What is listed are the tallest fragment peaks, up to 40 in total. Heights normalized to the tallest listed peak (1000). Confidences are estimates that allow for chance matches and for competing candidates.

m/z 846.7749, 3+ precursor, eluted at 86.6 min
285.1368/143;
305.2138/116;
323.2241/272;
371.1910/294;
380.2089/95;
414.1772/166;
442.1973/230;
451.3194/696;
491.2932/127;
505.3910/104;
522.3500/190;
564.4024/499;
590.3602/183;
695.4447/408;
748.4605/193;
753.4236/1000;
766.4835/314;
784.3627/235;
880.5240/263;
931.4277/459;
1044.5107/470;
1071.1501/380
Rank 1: (tmtpro)-WVYPSEQMFWNAMLK(tmtpro)
Match confidence: 0.99
PTMs: a TMTpro tag on the N-terminus and a TMTpro tag on K15 | Molecular formula: C108[13C]14H178N22[15N]4O28S2 | Precursor mass error: -2.7 ppm | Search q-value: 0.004 | Protein: Holocytochrome c-type synthase (HCCS, P53701) | Protein positions: 118-132 | Measured neutral mass: 2537.303 Da | Order not shown by the fragments: P4-W10
Fragment ions: 451.3194 [y1+]; 564.4024 [y2+]; 695.4447 [y3+]; 766.4835 [y4+]; 880.5240 [y5+]; 491.2932 [b1+]; 590.3602 [b2+]; 753.4236 [b3+]; 305.2138 [whole tag]

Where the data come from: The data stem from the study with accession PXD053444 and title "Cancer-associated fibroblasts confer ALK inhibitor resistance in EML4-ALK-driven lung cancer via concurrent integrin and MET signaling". The sample was obtained from Homo sapiens. The sample: run type: fraction series; extract: whole proteome (no phospho-enrichment); tmt channels: vehicle (DMSO) or ALK inhibitor (AL1), monoculture or coculture with fibroblasts, 4 replicates each; fraction: 06. Cleaved with trypsin. Acquisition instrument: Q Exactive.